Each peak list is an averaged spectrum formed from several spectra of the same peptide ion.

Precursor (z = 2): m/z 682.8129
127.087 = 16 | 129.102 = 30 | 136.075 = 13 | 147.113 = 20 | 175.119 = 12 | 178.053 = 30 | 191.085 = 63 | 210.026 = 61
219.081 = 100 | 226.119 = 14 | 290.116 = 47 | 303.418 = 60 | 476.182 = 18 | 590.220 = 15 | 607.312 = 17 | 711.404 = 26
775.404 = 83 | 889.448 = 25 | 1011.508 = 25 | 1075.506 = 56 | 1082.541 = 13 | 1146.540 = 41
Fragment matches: 147.113 y1, 607.312 y5, 775.404 y7, 889.448 y8, 1075.506 y10, 1146.540 y11, 219.081 b2, 290.116 b3, 476.182 b5, 590.220 b6, 129.102 y1-H2O, 711.404 y7-CH4SO, 1011.508 y10-CH4SO, 1082.541 y11-CH4SO, 226.119 b3-CH4SO, 191.085 a2
Candidate sequences:
1. M(ox)AAGENPAAEM(ox)IK (confidence 0.99)
Modifications: oxidation on M1 and oxidation on M11; Calculated monoisotopic mass: 1363.6112 Da; Bond coverage: 6 of 12; Protein match: UPF0716 protein FxsA (fxsA, P37147); Protein positions: 62-74; Stretches of unproven order: M1-A2, G4-E5, P7-A8, A9-I12

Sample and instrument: Organism(s): Escherichia coli. These are HCD spectra.